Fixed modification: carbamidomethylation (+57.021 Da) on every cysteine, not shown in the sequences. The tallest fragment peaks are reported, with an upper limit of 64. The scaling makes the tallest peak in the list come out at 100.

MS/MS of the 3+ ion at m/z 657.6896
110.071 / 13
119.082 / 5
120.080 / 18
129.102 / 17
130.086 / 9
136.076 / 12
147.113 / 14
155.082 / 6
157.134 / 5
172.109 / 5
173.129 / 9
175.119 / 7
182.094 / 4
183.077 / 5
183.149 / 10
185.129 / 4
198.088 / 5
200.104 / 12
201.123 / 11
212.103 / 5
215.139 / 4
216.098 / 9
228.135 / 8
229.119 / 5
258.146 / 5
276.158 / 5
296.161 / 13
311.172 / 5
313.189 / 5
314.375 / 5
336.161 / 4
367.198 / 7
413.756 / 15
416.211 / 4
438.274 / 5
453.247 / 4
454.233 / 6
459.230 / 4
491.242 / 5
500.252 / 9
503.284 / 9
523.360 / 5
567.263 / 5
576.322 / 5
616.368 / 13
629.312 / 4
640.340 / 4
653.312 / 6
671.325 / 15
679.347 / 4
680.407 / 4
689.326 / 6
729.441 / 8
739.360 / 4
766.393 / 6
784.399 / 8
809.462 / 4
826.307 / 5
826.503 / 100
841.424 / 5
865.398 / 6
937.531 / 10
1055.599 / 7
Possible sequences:
* QALASMSLNTQPILNLEK, probability 0.99
Formula: C85H147N23O28S | Calculated monoisotopic mass: 1970.0507 Da | Precursor error: -1.9 ppm | Intensity explained: 65% | Bond coverage: 9 of 17 | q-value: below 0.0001 | Precursor neutral mass: 1970.047 Da | Residues the ladder does not order: Q1-A2, A4-S7, L8-N9, T10-Q11, P12-I13, N15-L16
Fragment ions:
y1: 147.113
y2: 276.158
y4: 503.284
y5: 616.368
y7: 826.503
y7(2+): 413.756
y9: 1055.599
b2: 200.104
b3: 313.189
b7: 689.326
y1-H2O: 129.102
y1-NH3: 130.086
y2-H2O: 258.146
y8-NH3: 937.531
y10-H2O(2+): 576.322
b2-H2O: 182.094
b2-NH3: 183.077
b3-NH3: 296.161
b4-NH3: 367.198
b5-H2O: 453.247
b5-NH3: 454.233
b7-H2O: 671.325
b8-H2O: 784.399
a2: 172.109
AL-CO internal: 157.134
SL-CO internal: 173.129
AL internal: 185.129
NT-H2O internal: 198.088
SL internal: 201.123
NT internal: 216.098
LN internal: 228.135
SLNT internal: 416.211
PILN internal: 438.274

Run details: The study covers Homo sapiens and Mus musculus. Sample conditions: strain: C57BL/6; material: cerebellum; genotype: wild type; extract: whole tissue lysate (8 M urea); method: Orbitrap Exploris 480. The peptides result from digestion with trypsin. Frag. method: HCD.